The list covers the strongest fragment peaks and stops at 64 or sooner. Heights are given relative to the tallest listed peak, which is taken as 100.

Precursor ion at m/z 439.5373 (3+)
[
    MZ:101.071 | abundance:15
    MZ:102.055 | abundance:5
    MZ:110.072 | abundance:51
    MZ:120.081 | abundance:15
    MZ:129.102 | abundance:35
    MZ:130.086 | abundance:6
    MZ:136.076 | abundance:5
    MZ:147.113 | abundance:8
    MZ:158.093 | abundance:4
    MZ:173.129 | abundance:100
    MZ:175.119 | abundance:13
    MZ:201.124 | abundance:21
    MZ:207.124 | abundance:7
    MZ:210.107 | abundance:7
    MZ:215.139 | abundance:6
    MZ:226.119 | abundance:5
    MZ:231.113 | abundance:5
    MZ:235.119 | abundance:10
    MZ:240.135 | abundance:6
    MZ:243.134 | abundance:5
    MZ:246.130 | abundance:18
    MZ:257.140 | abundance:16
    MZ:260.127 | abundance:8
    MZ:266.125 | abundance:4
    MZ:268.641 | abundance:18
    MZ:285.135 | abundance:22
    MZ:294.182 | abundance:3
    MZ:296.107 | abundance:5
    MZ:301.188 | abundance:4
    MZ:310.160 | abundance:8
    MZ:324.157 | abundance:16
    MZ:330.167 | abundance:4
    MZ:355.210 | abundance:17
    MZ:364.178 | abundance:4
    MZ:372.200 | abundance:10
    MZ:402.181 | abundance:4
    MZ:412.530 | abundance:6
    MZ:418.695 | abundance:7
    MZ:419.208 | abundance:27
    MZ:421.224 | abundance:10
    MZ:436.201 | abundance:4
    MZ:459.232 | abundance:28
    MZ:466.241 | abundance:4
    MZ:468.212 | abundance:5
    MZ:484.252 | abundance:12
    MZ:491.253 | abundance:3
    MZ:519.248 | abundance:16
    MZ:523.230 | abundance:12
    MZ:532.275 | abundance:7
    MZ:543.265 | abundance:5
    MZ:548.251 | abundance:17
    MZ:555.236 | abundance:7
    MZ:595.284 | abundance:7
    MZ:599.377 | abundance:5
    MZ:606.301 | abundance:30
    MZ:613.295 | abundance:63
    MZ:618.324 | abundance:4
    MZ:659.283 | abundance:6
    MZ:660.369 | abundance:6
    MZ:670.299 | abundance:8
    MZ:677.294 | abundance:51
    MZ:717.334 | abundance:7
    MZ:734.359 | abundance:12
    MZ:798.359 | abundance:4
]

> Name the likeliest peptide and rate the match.
HFPHQFSGGM(+15.99)R
Confidence: near certain
Also possible: none in contention

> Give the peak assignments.
101.071 Q immonium, 110.072 H immonium, 120.081 F immonium, 158.093 y1-NH3, 175.119 y1, 257.140 a2, 260.127 b4²⁺, 285.135 b2, 324.157 b5²⁺, 364.178 b3-H2O, 372.200 y4-CH4SO, 436.201 y4, 459.232 y5-CH4SO, 468.212 y8²⁺, 491.253 a4, 519.248 b4, 523.230 y5, 606.301 y6-CH4SO, 670.299 y6, 734.359 y7-CH4SO, 798.359 y7

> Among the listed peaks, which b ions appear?
b2, b4 and b5.